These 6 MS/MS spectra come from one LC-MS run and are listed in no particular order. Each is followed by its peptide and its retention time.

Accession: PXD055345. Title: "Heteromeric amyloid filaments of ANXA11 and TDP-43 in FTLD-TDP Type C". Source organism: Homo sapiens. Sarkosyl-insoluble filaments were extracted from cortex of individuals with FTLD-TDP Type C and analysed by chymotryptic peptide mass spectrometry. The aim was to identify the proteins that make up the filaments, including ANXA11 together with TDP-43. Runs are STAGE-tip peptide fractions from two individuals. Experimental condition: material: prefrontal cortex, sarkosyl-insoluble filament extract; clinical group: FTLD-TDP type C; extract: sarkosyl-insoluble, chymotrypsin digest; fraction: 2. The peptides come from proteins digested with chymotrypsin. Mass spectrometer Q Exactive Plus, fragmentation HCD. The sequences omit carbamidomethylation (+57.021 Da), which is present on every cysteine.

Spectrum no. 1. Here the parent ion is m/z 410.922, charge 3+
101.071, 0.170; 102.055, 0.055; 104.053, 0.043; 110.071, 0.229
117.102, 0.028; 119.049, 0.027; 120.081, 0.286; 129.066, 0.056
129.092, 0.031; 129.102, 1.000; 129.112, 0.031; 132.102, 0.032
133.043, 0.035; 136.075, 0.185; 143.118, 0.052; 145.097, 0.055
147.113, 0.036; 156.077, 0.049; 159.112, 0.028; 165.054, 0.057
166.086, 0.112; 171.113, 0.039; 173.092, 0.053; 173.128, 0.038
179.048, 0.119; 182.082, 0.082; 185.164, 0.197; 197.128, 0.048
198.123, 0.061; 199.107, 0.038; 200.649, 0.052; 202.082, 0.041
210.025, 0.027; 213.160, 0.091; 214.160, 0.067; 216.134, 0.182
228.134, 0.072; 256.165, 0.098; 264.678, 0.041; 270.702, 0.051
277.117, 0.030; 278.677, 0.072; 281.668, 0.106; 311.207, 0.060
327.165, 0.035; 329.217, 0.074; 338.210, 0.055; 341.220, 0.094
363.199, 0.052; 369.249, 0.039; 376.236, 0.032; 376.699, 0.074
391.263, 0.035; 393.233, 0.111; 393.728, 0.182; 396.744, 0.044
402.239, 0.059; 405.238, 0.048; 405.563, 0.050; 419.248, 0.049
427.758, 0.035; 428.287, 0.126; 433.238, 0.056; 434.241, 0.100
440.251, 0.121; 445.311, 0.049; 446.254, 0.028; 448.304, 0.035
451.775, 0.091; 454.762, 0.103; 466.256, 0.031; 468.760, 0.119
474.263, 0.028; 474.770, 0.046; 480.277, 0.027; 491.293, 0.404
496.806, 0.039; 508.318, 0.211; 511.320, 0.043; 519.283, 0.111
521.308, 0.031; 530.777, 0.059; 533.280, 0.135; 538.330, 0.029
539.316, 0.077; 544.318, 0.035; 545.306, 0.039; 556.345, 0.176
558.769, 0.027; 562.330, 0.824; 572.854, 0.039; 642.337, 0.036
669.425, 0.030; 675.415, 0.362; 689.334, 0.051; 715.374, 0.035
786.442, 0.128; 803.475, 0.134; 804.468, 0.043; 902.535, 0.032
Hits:
- SKLVQIASRTK (99%)
Assigned peaks: 101.071 [Q immonium], 129.102 [y1-H2O], 129.112 [R immonium], 147.113 [y1], 198.123 [b2-H2O], 199.107 [b2-NH3], 216.134 [b2], 278.677 [b5^2], 281.668 [y5^2], 311.207 [b3-H2O], 329.217 [b3], 338.210 [y6^2], 341.220 [internal LVQ], 393.233 [y7-H2O^2], 393.728 [y7-NH3^2], 402.239 [y7^2], 428.287 [b4], 451.775 [y8^2], 474.263 [y4-NH3], 491.293 [y4], 508.318 [y9^2], 538.330 [b5-H2O], 539.316 [b5-NH3], 544.318 [y5-H2O], 545.306 [y5-NH3], 556.345 [b5], 562.330 [y5], 669.425 [b6], 675.415 [y6], 786.442 [y7-NH3], 803.475 [y7], 902.535 [y8]
tR = 21.6 min

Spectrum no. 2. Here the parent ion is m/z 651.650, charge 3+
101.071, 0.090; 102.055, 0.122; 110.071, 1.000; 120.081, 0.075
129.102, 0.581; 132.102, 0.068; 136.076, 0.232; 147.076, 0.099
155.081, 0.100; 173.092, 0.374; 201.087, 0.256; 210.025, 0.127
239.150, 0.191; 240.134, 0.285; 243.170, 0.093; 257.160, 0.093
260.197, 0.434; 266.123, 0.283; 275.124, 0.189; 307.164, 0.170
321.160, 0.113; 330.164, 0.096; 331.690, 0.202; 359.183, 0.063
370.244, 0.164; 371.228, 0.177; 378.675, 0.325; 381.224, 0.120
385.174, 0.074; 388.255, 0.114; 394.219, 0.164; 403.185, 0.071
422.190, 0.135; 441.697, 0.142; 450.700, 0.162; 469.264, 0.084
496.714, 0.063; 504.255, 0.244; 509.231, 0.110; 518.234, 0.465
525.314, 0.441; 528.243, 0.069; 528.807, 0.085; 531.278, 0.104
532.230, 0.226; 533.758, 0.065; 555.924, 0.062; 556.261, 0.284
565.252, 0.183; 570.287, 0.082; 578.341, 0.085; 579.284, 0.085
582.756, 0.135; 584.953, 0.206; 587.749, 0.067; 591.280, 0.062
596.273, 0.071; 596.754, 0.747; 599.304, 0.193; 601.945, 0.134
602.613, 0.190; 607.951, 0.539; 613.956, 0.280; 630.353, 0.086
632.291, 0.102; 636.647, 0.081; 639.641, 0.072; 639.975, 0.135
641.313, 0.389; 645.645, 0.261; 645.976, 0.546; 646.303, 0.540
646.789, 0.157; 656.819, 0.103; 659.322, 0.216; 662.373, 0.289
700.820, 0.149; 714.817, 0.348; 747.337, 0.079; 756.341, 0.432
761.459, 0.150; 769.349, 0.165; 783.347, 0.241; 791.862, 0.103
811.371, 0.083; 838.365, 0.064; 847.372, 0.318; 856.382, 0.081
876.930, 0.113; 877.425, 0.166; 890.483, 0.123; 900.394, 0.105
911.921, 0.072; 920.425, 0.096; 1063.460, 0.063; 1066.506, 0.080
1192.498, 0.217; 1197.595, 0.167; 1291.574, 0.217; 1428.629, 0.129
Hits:
- AEFRHDSGYEVHHQKL (99%)
Assigned peaks: 101.071 [Q immonium], 102.055 [E immonium], 110.071 [H immonium], 120.081 [F immonium], 132.102 [y1], 136.076 [Y immonium], 173.092 [a2], 201.087 [b2], 243.170 [y2-NH3], 257.160 [internal QK], 260.197 [y2], 266.123 [internal HQ], 275.124 [internal HH], 321.160 [b5^2], 331.690 [y5^2], 370.244 [y3-H2O], 371.228 [y3-NH3], 378.675 [b6^2], 381.224 [y6^2], 388.255 [y3], 394.219 [internal HQK], 403.185 [internal HHQ], 422.190 [b7^2], 441.697 [b8-H2O^2], 450.700 [b8^2], 504.255 [b4], 525.314 [y4], 531.278 [internal HHQK], 532.230 [b9^2], 556.261 [internal FRHD], 584.953 [y14^3], 587.749 [b10-H2O^2], 596.754 [b10^2], 599.304 [y10^2], 641.313 [b5], 645.645 [parent-H2O^3], 645.976 [parent-NH3^3], 656.819 [y11^2], 662.373 [y5], 714.817 [b12^2], 756.341 [b6], 783.347 [b13^2], 838.365 [b14-H2O^2], 847.372 [b14^2], 876.930 [y14^2], 877.425 [y14^2 iso1], 890.483 [y7], 900.394 [b8], 1063.460 [b9], 1192.498 [b10], 1197.595 [y10], 1291.574 [b11], 1428.629 [b12]
tR = 25.4 min

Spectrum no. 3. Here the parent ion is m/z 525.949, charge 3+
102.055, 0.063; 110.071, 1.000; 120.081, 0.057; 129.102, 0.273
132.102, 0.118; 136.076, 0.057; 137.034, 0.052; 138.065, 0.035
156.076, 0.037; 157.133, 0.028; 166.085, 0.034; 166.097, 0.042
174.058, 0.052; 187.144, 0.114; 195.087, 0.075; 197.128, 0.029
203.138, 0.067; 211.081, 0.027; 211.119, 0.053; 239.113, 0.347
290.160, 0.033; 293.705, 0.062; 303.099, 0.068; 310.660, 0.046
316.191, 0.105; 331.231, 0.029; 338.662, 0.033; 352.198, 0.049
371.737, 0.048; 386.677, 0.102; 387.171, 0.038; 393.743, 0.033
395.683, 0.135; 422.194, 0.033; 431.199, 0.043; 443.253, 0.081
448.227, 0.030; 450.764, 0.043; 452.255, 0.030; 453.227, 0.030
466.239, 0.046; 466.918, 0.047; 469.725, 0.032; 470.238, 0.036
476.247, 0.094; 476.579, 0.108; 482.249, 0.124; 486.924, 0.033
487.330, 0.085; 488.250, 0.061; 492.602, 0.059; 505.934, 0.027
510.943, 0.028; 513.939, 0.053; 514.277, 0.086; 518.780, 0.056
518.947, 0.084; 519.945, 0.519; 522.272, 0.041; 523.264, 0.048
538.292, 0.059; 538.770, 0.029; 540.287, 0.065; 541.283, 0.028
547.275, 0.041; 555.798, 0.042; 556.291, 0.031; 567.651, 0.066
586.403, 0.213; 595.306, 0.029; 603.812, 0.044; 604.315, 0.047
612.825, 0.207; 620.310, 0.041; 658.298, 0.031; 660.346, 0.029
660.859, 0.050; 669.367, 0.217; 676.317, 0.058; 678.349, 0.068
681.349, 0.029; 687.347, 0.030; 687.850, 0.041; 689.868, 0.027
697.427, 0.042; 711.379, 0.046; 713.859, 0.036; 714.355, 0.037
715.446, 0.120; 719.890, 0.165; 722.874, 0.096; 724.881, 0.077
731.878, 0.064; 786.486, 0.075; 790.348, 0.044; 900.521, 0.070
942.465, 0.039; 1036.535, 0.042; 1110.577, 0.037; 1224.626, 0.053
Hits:
- HTINGH[+15.9949]NAEVRKAL (90%)
Assigned peaks: 102.055 [E immonium], 110.071 [H immonium], 132.102 [y1], 203.138 [y2], 211.081 [internal GH[+15.9949]], 211.119 [a2], 239.113 [b2], 293.705 [y5^2], 331.231 [y3], 338.662 [b6^2], 352.198 [b3], 386.677 [b7-H2O^2], 387.171 [b7-NH3^2], 393.743 [y7^2], 395.683 [b7^2], 422.194 [b8-H2O^2], 431.199 [b8^2], 448.227 [b4-H2O], 450.764 [y8^2], 466.239 [b4], 487.330 [y4], 518.780 [y9-NH3^2], 519.945 [parent-H2O^3], 523.264 [b5], 555.798 [y10^2], 586.403 [y5], 603.812 [y11-H2O^2], 604.315 [y11-NH3^2], 612.825 [y11^2], 658.298 [b6-H2O], 660.859 [y12-NH3^2], 669.367 [y12^2], 676.317 [b6], 678.349 [b12-H2O^2], 687.347 [b12^2], 687.850 [b12^2 iso1], 697.427 [y6-H2O], 711.379 [y13-NH3^2], 713.859 [b13-H2O^2], 714.355 [b13-NH3^2], 715.446 [y6], 719.890 [y13^2], 722.874 [b13^2], 786.486 [y7], 790.348 [b7], 900.521 [y8], 1036.535 [y9-NH3], 1224.626 [y11]
tR = 28.0 min

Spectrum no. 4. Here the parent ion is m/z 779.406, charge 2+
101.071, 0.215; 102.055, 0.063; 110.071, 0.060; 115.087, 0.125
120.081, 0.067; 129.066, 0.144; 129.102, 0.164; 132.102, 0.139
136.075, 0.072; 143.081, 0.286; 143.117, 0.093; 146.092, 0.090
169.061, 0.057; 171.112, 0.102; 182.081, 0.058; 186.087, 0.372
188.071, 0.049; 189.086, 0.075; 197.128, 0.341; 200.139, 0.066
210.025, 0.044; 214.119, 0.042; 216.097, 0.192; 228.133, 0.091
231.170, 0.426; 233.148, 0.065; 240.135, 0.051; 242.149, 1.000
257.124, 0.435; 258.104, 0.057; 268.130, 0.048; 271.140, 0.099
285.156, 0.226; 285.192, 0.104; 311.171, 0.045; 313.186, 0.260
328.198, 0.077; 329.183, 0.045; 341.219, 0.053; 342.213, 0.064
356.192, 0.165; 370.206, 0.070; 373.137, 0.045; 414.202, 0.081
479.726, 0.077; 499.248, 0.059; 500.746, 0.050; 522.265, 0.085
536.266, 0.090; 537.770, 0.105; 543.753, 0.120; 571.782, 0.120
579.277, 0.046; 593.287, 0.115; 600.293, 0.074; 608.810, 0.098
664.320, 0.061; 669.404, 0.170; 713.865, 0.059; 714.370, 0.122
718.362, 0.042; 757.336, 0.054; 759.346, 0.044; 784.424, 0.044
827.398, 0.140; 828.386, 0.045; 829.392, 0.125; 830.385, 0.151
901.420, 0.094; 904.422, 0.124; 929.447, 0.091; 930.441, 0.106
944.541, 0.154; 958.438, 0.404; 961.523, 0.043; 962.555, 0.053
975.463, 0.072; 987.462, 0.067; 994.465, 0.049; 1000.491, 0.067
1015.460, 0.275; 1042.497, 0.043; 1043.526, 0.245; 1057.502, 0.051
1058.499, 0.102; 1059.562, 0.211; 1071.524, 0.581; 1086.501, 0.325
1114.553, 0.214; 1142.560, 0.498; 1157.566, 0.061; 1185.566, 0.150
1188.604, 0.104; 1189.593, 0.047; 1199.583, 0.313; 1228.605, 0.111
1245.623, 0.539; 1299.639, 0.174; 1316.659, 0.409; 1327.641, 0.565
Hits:
- AAVAGEDGRMIAGQVL (99%)
Assigned peaks: 101.071 [Q immonium], 102.055 [E immonium], 115.087 [a2], 129.066 [internal AG], 132.102 [y1], 143.081 [b2], 143.117 [internal AV-CO], 171.112 [internal AV], 186.087 [internal GQ], 200.139 [internal QV-CO], 228.133 [internal QV], 231.170 [y2], 242.149 [b3], 257.124 [internal AGQ], 285.156 [internal GQV], 285.192 [a4], 313.186 [b4], 341.219 [y3-H2O], 342.213 [a5], 356.192 [internal AGQV], 370.206 [b5], 373.137 [internal AGED], 414.202 [b9^2], 479.726 [b10^2], 499.248 [b6], 536.266 [b11^2], 571.782 [b12^2], 600.293 [b13^2], 664.320 [b14^2], 827.398 [b9], 930.441 [a10], 944.541 [y9], 958.438 [b10], 1043.526 [a11], 1059.562 [y10], 1071.524 [b11], 1142.560 [b12], 1188.604 [y11], 1199.583 [b13], 1228.605 [y12-NH3], 1245.623 [y12], 1299.639 [y13-NH3], 1316.659 [y13], 1327.641 [b14]
tR = 76.9 min

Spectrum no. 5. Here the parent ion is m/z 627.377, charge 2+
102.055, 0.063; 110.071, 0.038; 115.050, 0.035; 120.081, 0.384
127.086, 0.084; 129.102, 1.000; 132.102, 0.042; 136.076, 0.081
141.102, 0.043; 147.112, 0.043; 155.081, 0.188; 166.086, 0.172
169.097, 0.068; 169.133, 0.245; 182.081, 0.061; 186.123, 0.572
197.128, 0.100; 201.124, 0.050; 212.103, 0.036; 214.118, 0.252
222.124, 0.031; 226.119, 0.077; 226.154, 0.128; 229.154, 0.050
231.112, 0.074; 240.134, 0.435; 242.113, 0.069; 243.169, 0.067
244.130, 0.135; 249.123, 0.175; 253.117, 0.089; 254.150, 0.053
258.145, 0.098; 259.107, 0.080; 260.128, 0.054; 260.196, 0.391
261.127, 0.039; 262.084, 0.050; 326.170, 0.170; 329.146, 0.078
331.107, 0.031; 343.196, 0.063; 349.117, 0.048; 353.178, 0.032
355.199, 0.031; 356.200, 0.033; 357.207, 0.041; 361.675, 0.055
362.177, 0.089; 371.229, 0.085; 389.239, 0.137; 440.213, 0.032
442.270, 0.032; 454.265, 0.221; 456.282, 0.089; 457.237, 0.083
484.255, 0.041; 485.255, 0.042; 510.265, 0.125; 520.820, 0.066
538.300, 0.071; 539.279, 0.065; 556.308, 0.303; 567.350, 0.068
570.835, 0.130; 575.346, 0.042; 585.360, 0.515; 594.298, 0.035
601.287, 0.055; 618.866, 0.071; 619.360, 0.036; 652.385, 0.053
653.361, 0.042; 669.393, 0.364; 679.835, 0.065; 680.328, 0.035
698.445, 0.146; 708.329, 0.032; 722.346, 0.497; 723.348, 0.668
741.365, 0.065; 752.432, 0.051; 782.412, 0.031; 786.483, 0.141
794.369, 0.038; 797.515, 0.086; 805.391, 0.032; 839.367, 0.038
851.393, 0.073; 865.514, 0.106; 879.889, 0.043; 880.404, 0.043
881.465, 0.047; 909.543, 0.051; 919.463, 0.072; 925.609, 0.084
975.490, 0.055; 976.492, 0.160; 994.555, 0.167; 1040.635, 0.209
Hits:
- NVDKVIPVEKL (99%)
Assigned peaks: 102.055 [E immonium], 132.102 [y1], 186.123 [a2], 214.118 [b2], 243.169 [y2-NH3], 260.196 [y2], 326.170 [internal PVE], 329.146 [b3], 343.196 [internal VDK], 371.229 [y3-H2O], 389.239 [y3], 440.213 [b4-NH3], 454.265 [internal PVEK], 456.282 [internal DKVI], 457.237 [b4], 520.820 [y9^2], 538.300 [b5-H2O], 539.279 [b5-NH3], 556.308 [b5], 567.350 [y5-H2O], 585.360 [y5], 618.866 [parent-NH3^2], 669.393 [b6], 698.445 [y6], 797.515 [y7], 865.514 [b8], 925.609 [y8], 994.555 [b9], 1040.635 [y9]
tR = 64.5 min

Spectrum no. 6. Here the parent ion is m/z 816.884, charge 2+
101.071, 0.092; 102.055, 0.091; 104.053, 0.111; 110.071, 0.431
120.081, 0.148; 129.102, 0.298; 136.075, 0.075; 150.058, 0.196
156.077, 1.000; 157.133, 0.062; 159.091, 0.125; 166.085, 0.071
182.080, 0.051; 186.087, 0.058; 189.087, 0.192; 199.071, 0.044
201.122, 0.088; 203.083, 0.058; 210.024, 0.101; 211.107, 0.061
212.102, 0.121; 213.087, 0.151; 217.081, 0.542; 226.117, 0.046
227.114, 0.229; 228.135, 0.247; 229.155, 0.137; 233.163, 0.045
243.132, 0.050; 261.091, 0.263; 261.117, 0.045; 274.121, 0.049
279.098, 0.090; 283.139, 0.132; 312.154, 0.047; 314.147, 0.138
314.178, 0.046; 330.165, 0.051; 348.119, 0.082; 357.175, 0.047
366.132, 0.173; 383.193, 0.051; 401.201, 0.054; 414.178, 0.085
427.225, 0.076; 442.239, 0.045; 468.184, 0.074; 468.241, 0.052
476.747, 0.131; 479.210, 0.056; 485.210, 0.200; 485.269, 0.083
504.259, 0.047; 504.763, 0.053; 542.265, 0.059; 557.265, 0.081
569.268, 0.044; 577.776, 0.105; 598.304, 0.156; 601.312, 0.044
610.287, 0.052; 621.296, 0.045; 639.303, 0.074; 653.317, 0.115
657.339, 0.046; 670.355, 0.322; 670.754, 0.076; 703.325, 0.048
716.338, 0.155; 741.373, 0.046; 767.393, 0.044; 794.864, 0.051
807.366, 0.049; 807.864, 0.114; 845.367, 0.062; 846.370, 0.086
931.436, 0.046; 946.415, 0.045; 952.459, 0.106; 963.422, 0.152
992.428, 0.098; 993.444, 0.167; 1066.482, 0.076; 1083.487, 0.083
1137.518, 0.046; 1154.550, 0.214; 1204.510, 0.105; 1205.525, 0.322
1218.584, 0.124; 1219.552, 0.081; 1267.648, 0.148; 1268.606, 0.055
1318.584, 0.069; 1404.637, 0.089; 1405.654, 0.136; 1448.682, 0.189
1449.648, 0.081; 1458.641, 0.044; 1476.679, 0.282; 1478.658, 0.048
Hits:
- ANKQDLPNAMAISEM (90%)
Assigned peaks: 101.071 [Q immonium], 102.055 [E immonium], 104.053 [M immonium], 150.058 [y1], 186.087 [b2], 261.091 [y2-H2O], 274.121 [internal AMA], 279.098 [y2], 283.139 [internal PNA], 312.154 [internal ISE-H2O], 314.178 [b3], 330.165 [internal ISE], 348.119 [y3-H2O], 357.175 [internal QDL], 366.132 [y3], 401.201 [internal AISE], 414.178 [internal PNAM], 442.239 [b4], 468.241 [b9-NH3^2], 476.747 [b9^2], 479.210 [y4], 485.269 [internal KQDL], 542.265 [b10^2], 557.265 [b5], 569.268 [b11-NH3^2], 577.776 [b11^2], 598.304 [internal PNAMAI], 653.317 [b6-NH3], 670.355 [b6], 767.393 [b7], 946.415 [y9-NH3], 963.422 [y9], 1066.482 [b10-NH3], 1137.518 [b11-NH3], 1154.550 [b11], 1267.648 [b12]
tR = 80.9 min